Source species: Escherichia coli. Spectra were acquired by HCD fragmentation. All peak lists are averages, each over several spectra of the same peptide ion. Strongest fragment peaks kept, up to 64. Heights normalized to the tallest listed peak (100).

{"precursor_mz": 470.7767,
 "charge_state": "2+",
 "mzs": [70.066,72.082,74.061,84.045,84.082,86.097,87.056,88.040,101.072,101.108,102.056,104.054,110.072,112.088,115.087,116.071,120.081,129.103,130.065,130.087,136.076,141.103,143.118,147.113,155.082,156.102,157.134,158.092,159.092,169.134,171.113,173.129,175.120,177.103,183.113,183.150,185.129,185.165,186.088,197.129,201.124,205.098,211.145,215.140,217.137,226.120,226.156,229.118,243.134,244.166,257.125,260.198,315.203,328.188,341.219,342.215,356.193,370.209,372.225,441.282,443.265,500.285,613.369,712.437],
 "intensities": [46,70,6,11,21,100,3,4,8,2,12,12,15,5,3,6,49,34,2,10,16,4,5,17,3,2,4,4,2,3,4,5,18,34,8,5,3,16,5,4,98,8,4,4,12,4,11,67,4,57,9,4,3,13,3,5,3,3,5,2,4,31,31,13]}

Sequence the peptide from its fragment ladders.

The precursor at m/z 470.7767 with charge 2+ has a neutral mass of 939.539 Da.

Start at 19.018 (water plus a proton) and follow the y series from the C-terminus:
y1 147.113: +128.095 = K
y2 244.166: +97.053 = P
y3 315.203: +71.037 = A
y4 372.225: +57.022 = G
y5 443.265: +71.040 = A
y6 500.285: +57.020 = G
y7 613.369: +113.084 = L/I
y8 712.437: +99.068 = V
Remaining mass between the last y ion and MH+: 228.11 = a gap that fits D + L/I, or E + V, or M + P (order open)

Reading from the N-terminal end, the b series starts at a proton (1.007):
b2 229.118: +228.111 = a gap that fits D + L/I, or E + V, or M + P (order open)
b3 328.188: +99.070 = V

Partial sequence: [228.111 Da]VLGAGAPK. Leu and Ile weigh the same, so both are written L.

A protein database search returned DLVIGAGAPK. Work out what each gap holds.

The gap of 228.111 is DL, calculated 228.111.
Peptide mass: 939.539 Da (calculated).

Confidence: very high
Fragment annotation: y_1 (147.113), y_2 (244.166), y_3 (315.203), y_4 (372.225), y_5 (443.265), y_6 (500.285), y_7 (613.369), y_8 (712.437), b_2 (229.118), b_3 (328.188), y_1-18 (129.103), y_1-17 (130.087), y_2-18 (226.156), a_1 (88.040), a_2 (201.124), IG-28 internal (143.118), IG internal (171.113), GAG internal (186.088), GAP internal (226.120), GAGA internal (257.125), VIGA internal (341.219), P immonium (70.066), V immonium (72.082), K-17 immonium (84.082), L/I immonium (86.097), K immonium (101.108)